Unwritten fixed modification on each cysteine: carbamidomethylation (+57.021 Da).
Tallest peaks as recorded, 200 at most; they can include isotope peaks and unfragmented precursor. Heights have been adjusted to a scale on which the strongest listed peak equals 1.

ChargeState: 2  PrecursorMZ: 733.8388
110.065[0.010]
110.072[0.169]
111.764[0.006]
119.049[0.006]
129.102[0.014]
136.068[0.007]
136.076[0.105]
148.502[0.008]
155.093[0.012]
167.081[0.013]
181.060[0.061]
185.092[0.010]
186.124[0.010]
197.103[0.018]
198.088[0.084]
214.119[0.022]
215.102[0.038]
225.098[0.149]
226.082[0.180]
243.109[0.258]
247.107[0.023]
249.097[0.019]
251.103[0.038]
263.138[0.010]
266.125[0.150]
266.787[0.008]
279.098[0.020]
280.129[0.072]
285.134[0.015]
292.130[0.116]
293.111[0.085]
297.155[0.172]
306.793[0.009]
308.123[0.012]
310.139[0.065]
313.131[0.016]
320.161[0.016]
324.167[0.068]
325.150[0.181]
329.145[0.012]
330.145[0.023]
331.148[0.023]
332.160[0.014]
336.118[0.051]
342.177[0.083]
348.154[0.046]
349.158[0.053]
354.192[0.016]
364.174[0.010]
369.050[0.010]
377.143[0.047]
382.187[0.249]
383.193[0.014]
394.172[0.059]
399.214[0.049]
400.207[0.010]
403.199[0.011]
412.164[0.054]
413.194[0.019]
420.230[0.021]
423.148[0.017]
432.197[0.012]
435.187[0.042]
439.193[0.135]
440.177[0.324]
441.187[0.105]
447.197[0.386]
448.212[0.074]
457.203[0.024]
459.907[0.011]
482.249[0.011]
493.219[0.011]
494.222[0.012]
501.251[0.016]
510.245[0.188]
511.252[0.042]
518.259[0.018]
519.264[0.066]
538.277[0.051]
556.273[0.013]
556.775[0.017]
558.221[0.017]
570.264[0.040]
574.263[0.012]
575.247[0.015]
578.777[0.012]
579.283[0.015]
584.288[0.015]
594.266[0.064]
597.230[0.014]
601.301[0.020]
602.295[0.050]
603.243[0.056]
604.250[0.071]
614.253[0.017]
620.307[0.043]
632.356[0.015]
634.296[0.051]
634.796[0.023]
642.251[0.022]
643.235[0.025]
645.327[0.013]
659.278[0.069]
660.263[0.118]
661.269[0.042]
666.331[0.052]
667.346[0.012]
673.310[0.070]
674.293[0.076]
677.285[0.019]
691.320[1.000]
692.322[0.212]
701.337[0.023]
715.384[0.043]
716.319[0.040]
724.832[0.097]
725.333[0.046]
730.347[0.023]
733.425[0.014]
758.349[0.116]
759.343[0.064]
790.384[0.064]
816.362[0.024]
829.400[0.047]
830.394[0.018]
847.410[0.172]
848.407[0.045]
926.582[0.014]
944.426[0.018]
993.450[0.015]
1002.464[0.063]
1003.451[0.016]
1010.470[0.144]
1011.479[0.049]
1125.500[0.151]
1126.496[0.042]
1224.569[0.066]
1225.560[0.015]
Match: QNVDYGVPFHQY 99%
Calculated monoisotopic mass: 1465.6626 Da
Share of listed intensity explained: 72%
Protein match: Osteomodulin (OMD, Q99983)
Residues the ladder does not order: Q1-N2, Q11-Y12
Ion assignments: y5 at 691.320, y3 at 447.197, b4-NH3 at 440.177, b2 at 243.109, int. PFH at 382.187, y5 isotope at 692.322, int. PFHQ at 510.245, b3-NH3 at 325.150, b2-NH3 at 226.082, y7 at 847.410, Imm-H at 110.072, y9 at 1125.500, int. HQ at 266.125, b2-H2O at 225.098, y8 at 1010.470, b4-H2O at 439.193, b6-NH3 at 660.263, y2-H2O at 292.130, b7-H2O at 758.349, Imm-Y at 136.076, p-H2O(2+) at 724.832, y2-NH3 at 293.111, b3 at 342.177, y5-NH3 at 674.293, b6-H2O at 659.278, b3-H2O at 324.167, y10 at 1224.569, y2 at 310.139, y4 at 594.266, y6 at 790.384, b9-H2O at 1002.464, b5-NH3 at 603.243, b11-H2O(2+) at 634.296, int. DYG at 336.118, y8 isotope at 1011.479, p-H2O(2+) isotope at 725.333, y7 isotope at 848.407, y9 isotope at 1126.496, b6-NH3 isotope at 661.269, int. VDYG at 435.187, int. PFHQ isotope at 511.252, b10-H2O(2+) at 570.264, int. DY-CO at 251.103, int. VD at 215.102, b4 at 457.203, b11-H2O(2+) isotope at 634.796, int. NV at 214.119, int. DY at 279.098, b6 at 677.285, int. FHQ at 413.194, int. YGV at 320.161, b9-NH3 at 1003.451, int. FH at 285.134, y8-NH3 at 993.450, int. PFH isotope at 383.193, int. NVD at 329.145, int. NV-CO at 186.124

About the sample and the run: The analysed material came from Homo sapiens. MS2 fragmentation method: HCD.